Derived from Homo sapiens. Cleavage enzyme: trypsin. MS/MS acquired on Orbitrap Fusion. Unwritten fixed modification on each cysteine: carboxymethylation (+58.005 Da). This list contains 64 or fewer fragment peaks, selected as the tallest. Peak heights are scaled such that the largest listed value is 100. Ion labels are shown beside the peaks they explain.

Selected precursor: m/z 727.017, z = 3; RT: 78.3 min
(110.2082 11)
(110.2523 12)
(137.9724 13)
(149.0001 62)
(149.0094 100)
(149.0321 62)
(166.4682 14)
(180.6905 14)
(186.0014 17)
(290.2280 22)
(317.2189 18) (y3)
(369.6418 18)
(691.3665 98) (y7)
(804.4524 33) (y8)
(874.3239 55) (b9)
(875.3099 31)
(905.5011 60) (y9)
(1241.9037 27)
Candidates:
1. SSSHDSGTDITSVTLGDTTAVK [0.60]
2. anything else [0.40]
Precursor neutral mass: 2178.029 Da